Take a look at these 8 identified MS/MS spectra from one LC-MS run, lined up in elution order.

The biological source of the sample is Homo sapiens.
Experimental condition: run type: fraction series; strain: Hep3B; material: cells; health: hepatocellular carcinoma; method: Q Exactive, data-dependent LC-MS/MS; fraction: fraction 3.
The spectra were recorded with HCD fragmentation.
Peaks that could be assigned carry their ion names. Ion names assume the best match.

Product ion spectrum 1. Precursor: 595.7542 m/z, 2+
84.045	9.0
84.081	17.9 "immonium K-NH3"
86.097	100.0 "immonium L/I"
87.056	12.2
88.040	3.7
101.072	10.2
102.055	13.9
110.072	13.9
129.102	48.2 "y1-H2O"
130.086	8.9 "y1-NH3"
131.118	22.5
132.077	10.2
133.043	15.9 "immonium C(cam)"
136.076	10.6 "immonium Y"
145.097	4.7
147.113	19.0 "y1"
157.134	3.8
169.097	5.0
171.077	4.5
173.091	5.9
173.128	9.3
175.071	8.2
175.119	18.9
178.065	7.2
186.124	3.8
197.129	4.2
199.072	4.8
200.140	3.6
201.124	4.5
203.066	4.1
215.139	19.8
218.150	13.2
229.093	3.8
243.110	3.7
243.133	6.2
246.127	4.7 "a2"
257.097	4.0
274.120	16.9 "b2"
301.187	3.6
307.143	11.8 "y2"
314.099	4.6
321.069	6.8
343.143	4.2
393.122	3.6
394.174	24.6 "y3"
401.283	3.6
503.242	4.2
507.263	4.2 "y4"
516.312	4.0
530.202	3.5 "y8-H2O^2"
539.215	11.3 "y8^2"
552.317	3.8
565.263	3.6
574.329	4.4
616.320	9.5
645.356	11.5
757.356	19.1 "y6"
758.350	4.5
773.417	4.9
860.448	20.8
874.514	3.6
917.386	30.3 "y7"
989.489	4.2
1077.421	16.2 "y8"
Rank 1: IC[Carbamidomethyl]C[Carbamidomethyl]YSISC[Carbamidomethyl]K (confidence 99%)

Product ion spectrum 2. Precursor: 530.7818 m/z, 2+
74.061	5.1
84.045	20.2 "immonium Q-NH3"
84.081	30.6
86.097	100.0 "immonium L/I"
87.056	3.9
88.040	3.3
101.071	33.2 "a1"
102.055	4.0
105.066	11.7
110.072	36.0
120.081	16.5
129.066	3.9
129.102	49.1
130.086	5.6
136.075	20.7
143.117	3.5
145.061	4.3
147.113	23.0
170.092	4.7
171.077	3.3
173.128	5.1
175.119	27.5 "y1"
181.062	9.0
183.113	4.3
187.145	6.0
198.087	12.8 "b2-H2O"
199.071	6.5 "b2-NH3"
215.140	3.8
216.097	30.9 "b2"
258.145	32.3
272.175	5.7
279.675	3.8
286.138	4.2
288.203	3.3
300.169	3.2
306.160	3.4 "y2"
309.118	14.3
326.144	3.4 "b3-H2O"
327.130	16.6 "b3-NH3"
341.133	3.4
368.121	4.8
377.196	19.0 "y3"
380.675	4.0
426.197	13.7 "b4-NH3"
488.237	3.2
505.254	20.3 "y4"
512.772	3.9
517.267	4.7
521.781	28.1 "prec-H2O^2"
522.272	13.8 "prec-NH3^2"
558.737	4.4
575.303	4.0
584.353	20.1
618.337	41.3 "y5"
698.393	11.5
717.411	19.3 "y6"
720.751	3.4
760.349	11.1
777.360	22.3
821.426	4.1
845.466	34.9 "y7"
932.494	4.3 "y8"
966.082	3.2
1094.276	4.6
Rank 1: QSQVLQAMR (confidence 99%)

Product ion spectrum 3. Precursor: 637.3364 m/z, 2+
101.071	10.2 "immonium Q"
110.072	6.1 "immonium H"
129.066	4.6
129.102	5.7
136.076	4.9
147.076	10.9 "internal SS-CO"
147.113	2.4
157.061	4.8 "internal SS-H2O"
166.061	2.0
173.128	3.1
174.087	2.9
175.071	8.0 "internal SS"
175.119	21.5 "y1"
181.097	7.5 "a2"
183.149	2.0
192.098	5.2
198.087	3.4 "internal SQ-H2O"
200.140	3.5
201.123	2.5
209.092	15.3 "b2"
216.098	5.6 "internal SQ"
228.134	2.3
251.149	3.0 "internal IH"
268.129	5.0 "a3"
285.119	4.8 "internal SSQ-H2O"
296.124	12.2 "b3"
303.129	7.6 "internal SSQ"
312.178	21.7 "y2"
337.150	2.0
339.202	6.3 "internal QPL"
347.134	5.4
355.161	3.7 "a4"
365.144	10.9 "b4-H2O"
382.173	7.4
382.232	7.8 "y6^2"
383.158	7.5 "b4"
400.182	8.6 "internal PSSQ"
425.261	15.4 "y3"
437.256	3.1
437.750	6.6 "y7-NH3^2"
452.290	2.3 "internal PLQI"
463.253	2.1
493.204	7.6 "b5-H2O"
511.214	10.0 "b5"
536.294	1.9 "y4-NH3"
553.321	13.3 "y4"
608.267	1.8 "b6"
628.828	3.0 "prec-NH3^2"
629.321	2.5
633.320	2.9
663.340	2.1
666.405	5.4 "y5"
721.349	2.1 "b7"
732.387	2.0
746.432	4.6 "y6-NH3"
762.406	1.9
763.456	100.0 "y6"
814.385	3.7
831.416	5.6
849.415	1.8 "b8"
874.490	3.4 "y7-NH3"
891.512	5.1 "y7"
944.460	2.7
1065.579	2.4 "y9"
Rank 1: [Gln->pyro-Glu]-QPSSQPLQIHR (confidence 99%)

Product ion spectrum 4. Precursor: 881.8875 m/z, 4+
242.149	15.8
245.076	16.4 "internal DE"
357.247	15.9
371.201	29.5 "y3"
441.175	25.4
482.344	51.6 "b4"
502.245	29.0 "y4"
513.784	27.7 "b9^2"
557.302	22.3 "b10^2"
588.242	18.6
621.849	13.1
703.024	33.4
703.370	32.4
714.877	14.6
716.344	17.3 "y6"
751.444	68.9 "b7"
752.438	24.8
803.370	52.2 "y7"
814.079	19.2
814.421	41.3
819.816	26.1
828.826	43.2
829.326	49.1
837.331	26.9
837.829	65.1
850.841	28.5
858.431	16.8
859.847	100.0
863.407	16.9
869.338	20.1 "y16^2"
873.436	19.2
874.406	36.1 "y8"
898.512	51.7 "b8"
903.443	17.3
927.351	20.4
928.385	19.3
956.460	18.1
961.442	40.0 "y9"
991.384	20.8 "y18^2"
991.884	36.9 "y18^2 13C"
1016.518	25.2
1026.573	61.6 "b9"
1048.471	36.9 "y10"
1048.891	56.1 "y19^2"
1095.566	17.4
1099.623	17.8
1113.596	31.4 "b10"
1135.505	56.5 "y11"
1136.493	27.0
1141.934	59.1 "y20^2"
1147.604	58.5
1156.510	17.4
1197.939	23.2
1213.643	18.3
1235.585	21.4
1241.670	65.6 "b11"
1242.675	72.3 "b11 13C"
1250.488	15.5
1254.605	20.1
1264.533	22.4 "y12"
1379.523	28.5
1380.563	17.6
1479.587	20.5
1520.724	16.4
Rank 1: VLLRPGDFQSQWDEDDNEDESSSASDVMSHK isolated at M+1 (confidence 90%)

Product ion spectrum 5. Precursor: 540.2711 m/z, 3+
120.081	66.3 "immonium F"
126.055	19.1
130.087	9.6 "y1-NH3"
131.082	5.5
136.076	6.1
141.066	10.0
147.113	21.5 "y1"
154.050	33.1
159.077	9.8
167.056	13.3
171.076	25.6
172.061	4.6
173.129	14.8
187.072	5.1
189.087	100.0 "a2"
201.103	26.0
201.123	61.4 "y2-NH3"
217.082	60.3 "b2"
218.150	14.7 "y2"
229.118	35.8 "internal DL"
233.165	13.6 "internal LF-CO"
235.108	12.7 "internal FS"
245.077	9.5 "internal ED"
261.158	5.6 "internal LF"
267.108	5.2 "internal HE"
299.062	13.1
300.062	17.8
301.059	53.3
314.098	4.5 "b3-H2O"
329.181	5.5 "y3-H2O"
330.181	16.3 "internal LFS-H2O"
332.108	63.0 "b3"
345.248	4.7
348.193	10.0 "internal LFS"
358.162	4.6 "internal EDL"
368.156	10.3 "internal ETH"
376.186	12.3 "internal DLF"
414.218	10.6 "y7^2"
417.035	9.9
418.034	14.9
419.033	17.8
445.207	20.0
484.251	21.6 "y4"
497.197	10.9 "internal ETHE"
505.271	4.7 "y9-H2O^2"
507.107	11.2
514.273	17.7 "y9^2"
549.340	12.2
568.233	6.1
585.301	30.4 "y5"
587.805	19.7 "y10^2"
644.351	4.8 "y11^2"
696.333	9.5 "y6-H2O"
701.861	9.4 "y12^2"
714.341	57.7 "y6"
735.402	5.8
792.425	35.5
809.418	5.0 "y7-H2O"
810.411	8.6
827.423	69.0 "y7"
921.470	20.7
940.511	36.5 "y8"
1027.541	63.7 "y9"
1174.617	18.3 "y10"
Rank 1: SEDLFSLIETHEAK (confidence 99%)

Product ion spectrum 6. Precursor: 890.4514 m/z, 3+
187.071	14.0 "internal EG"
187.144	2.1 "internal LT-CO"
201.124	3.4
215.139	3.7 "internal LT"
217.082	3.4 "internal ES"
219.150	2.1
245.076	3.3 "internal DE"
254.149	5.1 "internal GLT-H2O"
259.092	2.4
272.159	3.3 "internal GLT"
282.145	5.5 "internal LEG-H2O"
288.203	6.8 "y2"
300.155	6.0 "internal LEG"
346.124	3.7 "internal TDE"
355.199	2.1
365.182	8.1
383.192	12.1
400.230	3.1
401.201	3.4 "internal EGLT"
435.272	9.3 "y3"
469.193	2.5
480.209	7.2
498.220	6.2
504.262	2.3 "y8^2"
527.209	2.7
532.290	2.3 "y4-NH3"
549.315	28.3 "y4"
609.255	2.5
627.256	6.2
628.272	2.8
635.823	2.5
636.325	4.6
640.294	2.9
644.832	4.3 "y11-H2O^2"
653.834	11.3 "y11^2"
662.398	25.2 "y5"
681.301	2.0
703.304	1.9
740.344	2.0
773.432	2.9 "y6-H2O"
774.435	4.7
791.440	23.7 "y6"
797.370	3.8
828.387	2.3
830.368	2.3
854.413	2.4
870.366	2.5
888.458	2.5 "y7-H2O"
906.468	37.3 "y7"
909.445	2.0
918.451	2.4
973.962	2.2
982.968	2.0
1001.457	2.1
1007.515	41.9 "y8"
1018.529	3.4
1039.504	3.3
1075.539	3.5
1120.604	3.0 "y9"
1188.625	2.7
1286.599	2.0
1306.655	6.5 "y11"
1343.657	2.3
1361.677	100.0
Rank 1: YMNKVELESRLEGLTDEINFLR (confidence 90%)

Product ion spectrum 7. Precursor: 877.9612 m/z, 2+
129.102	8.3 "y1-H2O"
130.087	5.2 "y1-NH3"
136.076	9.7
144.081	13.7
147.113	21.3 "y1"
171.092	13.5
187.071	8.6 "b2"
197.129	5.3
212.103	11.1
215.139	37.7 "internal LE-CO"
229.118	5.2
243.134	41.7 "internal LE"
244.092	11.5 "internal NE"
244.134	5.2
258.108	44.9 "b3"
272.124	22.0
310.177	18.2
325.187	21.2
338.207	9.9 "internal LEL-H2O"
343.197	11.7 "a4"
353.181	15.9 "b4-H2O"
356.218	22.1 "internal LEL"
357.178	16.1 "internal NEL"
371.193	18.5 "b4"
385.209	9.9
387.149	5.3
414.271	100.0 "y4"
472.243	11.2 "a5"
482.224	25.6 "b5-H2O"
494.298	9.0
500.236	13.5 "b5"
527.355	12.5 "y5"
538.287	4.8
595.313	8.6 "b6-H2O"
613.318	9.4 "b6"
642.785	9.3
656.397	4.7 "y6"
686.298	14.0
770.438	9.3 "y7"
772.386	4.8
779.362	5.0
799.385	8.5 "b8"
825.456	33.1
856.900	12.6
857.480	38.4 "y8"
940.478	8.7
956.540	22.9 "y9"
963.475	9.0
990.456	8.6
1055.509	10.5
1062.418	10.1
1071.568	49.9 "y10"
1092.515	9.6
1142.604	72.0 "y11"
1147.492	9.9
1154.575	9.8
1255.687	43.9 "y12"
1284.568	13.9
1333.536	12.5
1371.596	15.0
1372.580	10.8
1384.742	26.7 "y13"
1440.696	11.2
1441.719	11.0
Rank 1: EGALELADVSNELPGLK (confidence 99%)

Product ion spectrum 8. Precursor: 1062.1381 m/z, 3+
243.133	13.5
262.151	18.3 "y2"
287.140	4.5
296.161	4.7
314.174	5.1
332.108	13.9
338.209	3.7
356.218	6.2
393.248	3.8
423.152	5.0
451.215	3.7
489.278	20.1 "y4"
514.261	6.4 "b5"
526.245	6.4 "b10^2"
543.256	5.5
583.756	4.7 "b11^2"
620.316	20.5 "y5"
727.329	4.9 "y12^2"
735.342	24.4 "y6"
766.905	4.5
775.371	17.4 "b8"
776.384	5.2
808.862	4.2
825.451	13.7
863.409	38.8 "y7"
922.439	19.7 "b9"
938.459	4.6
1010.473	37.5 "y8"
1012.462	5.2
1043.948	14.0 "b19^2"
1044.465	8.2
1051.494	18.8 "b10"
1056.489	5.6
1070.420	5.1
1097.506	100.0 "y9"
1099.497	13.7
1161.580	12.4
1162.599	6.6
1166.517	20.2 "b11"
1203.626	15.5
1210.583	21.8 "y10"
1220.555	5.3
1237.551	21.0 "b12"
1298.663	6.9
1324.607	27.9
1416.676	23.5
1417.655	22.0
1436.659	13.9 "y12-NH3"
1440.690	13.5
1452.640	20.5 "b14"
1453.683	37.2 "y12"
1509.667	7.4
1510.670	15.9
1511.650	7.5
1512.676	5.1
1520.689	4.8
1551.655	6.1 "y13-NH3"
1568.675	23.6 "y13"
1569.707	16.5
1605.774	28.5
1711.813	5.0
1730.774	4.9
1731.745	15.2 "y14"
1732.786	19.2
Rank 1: KGQEAGGFFEDASQYDENLSFQDMNLSR isolated at M+1 (confidence 90%)